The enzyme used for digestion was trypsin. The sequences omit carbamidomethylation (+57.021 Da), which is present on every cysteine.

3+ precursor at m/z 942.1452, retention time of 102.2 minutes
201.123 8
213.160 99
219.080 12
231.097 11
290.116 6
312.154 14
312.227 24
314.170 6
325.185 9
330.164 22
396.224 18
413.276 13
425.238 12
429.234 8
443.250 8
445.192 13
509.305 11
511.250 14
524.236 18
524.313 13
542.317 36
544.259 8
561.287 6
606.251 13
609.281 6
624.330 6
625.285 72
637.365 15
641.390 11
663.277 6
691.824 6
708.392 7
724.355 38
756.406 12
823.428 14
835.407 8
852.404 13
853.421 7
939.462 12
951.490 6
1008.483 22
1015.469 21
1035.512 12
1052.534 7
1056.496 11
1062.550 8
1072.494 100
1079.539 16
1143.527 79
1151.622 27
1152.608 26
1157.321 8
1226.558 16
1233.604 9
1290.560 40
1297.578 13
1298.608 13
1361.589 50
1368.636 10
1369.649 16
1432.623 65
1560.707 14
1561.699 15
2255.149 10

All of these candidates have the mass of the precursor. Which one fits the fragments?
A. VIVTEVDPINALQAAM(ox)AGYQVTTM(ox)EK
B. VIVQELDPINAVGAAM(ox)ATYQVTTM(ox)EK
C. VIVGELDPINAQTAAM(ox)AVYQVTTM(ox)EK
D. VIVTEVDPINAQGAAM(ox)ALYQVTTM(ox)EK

Option: A; peptide: VIVTEVDPINALQAAM(ox)AGYQVTTM(ox)EK. Matched ions (b and y): 18 for A, 7 for B, 7 for C and 12 for D.

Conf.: 99%
Fragment annotation: 201.123 -> int(VT); 213.160 -> b2; 219.080 -> int(AM(ox)); 231.097 -> int(TE); 290.116 -> int(AAM(ox)); 312.154 -> int(VDP); 312.227 -> b3; 325.185 -> int(PIN); 330.164 -> int(VTE); 396.224 -> int(PINA); 413.276 -> b4; 425.238 -> int(VDPI); 429.234 -> int(VTEV); 443.250 -> int(IVTE); 445.192 -> int(TEVD); 509.305 -> int(PINAL); 524.236 -> y4; 524.313 -> b5-H2O; 542.317 -> b5; 561.287 -> y5-CH4SO; 625.285 -> y5; 637.365 -> int(PINALQ); 641.390 -> b6; 724.355 -> y6; 756.406 -> b7; 852.404 -> y7; 1015.469 -> y8; 1072.494 -> y9; 1079.539 -> y10-CH4SO; 1143.527 -> y10; 1151.622 -> b11; 1290.560 -> y11; 1361.589 -> y12; 1368.636 -> y13-CH4SO; 1369.649 -> y13-CH4SO isotope; 1432.623 -> y13; 1560.707 -> y14; 1561.699 -> y14 isotope